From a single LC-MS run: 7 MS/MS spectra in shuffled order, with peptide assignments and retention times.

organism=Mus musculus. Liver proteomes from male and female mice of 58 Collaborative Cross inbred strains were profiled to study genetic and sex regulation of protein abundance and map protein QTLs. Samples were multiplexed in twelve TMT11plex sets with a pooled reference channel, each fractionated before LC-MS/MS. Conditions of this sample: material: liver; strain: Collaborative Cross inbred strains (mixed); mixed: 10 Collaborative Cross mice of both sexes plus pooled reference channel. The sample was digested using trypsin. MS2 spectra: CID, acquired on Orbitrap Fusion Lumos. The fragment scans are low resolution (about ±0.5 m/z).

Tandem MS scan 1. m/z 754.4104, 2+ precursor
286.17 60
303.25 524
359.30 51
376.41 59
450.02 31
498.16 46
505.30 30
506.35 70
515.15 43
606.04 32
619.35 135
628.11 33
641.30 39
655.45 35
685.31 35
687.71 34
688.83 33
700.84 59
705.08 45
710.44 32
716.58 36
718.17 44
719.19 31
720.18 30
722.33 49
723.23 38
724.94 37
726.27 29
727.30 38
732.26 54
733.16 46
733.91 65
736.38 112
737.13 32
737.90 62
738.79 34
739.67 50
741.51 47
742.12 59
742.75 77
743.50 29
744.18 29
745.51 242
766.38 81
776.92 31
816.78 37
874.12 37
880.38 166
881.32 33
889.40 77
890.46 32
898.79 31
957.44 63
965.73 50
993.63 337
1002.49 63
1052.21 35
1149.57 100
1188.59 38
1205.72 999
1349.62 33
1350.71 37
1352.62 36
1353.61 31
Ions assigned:
303.25 → y2
515.15 → y4
889.40 → y7
1002.49 → y8
1149.57 → y9
359.30 → b1
506.35 → b2
619.35 → b3
766.38 → b4
880.38 → b5
993.63 → b6
1205.72 → b8
286.17 → y2-NH3
498.16 → y4-NH3
1188.59 → b8-NH3
745.51 → precursor-H2O^2
881.32 → b5 M+1
890.46 → y7 M+1
ID: [TMT6plex]-EFLFNLPDQR
Match probability: 99%
tR = 71.8 min

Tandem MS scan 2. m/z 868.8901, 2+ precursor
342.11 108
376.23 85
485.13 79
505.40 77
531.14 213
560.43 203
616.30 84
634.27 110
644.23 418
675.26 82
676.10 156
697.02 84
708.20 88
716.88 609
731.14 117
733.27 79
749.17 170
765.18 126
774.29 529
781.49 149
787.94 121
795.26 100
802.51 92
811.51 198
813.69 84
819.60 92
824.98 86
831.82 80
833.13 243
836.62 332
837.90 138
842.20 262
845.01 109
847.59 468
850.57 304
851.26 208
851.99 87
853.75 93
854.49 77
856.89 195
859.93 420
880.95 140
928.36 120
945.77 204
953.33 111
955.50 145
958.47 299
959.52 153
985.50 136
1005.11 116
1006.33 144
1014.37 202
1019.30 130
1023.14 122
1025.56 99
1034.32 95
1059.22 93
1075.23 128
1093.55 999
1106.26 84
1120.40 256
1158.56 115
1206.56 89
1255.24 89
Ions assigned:
376.23 → y1
505.40 → y2
634.27 → y3
749.17 → y4
1006.33 → y6
1093.55 → y7
1206.56 → y8
716.88 → y10^2
774.29 → y11^2
531.14 → b4
644.23 → b5
731.14 → b6
842.20 → b7-H2O
616.30 → y3-H2O or a5
859.93 → precursor-H2O^2
ID: [Acetyl]-M[Oxidation]DPEISEQDEEK[TMT6plex]
Match probability: 99%
tR = 8.8 min

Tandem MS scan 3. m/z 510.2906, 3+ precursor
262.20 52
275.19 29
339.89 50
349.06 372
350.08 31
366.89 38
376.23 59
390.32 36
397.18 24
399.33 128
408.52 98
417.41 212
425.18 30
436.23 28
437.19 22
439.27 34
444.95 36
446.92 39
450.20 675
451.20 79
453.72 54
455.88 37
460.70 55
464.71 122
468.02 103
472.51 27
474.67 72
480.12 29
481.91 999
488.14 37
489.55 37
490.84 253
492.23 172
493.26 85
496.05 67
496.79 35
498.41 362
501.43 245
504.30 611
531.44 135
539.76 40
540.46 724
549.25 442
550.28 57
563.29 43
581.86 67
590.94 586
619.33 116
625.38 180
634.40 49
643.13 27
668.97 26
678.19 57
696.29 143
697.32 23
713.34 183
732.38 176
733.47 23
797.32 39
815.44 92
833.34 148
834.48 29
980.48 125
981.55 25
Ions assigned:
262.20 → y2
349.06 → y3
450.20 → y4
549.25 → y5
275.19 → y5^2
696.29 → y6
797.32 → y7
399.33 → y7^2
455.88 → y8^2
619.33 → b3
732.38 → b4
833.34 → b5
417.41 → b5^2
980.48 → b6
490.84 → b6^2
540.46 → b7^2
590.94 → b8^2
634.40 → b9^2
815.44 → b5-H2O
481.91 → b6-H2O^2
531.44 → b7-H2O^2
625.38 → b9-H2O^2
504.30 → precursor-H2O^3
350.08 → y3 M+1
451.20 → y4 M+1
550.28 → y5 M+1
697.32 → y6 M+1
733.47 → b4 M+1
834.48 → b5 M+1
981.55 → b6 M+1
ID: [TMT6plex]-ELFLTFVTSSR
Match probability: 99%
tR = 92.5 min

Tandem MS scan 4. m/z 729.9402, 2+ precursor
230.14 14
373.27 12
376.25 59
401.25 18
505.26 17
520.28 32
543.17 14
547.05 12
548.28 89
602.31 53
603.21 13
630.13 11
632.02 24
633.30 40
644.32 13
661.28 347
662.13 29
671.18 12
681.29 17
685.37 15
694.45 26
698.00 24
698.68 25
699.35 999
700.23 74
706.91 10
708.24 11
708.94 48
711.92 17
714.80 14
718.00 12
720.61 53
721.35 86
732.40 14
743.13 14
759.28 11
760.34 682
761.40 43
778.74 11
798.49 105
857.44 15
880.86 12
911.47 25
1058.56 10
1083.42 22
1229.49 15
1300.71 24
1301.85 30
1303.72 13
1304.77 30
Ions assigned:
376.25 → y1
505.26 → y2
602.31 → y3
699.35 → y4
798.49 → y5
911.47 → y6
548.28 → b3
661.28 → b4
760.34 → b5
857.44 → b6
1083.42 → b8
520.28 → a3
633.30 → a4
603.21 → y3 M+1
662.13 → b4 M+1
700.23 → y4 M+1
761.40 → b5 M+1
ID: [TMT6plex]-GNFLVPPEK[TMT6plex]
Match probability: 99%
tR = 38.2 min

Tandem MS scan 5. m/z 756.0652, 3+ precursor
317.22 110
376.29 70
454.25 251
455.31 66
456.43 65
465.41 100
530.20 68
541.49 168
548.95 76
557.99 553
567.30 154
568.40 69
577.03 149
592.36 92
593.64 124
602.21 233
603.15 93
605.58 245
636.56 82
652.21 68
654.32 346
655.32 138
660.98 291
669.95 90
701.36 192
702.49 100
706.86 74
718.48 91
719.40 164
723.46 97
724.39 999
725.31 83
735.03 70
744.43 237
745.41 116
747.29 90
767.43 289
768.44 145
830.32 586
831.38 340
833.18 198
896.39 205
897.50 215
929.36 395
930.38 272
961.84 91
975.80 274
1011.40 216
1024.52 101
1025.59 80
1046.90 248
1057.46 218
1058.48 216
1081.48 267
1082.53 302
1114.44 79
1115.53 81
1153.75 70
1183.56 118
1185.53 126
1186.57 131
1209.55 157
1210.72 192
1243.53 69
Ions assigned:
317.22 → y3
454.25 → y4
567.30 → y5
654.32 → y6
767.43 → y7
896.39 → y8
1024.52 → y9
1081.48 → y10
541.49 → y10^2
577.03 → y11^2
1209.55 → y12
605.58 → y12^2
833.18 → y16^2
602.21 → b3
701.36 → b4
830.32 → b5
929.36 → b6
1057.46 → b7
1114.44 → b8
557.99 → b8^2
1185.53 → b9
1011.40 → b17^2
455.31 → y4 M+1
568.40 → y5 M+1
603.15 → b3 M+1
655.32 → y6 M+1
702.49 → b4 M+1
768.44 → y7 M+1
831.38 → b5 M+1
930.38 → b6 M+1
1025.59 → y9 M+1
ID: [TMT6plex]-AWDVEVQGAGQELSLHAAR
Match probability: 99%
tR = 49.3 min

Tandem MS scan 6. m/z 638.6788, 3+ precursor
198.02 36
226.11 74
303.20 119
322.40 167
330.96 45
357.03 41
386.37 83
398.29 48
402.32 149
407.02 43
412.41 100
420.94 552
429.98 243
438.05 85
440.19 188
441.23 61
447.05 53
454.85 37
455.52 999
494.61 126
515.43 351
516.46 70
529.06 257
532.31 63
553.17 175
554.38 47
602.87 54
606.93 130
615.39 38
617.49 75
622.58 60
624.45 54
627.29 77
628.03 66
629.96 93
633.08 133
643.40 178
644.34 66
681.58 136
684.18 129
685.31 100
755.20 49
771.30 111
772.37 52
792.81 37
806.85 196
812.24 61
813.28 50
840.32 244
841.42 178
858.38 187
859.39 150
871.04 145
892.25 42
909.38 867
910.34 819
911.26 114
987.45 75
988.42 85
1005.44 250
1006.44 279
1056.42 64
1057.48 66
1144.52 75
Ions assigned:
440.19 → y3
553.17 → y4
684.18 → y5
812.24 → y6
909.38 → y7
455.52 → y7^2
1056.42 → y8
330.96 → b1
402.32 → b2
515.43 → b3
643.40 → b4
771.30 → b5
386.37 → b5^2
858.38 → b6
1005.44 → b7
681.58 → b10^2
806.85 → b12^2
627.29 → y10-H2O^2
840.32 → b6-H2O
987.45 → b7-H2O
606.93 → b9-H2O^2
303.20 → y2 or a1
441.23 → y3 M+1
516.46 → b3 M+1
644.34 → b4 M+1
772.37 → b5 M+1
ID: [TMT6plex]-TALQQSFPQMLHQR
Match probability: 99%
tR = 33.9 min

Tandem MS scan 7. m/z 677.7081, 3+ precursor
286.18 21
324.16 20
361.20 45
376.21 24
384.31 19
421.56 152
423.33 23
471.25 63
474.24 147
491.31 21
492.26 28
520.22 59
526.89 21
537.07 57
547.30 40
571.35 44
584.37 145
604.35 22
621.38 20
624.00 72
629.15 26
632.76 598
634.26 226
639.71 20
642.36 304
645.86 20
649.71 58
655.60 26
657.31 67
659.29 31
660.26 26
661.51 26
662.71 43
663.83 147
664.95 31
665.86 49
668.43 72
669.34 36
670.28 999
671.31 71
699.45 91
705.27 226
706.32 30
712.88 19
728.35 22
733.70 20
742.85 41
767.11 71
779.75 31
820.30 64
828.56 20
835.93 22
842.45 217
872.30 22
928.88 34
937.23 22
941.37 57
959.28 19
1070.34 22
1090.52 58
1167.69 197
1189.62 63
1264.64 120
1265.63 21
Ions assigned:
547.30 → y4
634.26 → y5
705.27 → y6
842.45 → y7
421.56 → y7^2
941.37 → y8
471.25 → y8^2
1070.34 → y9
1167.69 → y10
584.37 → y10^2
1264.64 → y11
632.76 → y11^2
835.93 → y15^2
361.20 → b1
474.24 → b2
571.35 → b3
670.28 → b4
1090.52 → b8
1189.62 → b9
663.83 → b10^2
699.45 → b11^2
742.85 → b12^2
642.36 → a4
671.31 → b4 M+1
706.32 → y6 M+1
1265.63 → y11 M+1
ID: [TMT6plex]-MLPVPPPEVHASMQLR
Match probability: 99%
tR = 67.1 min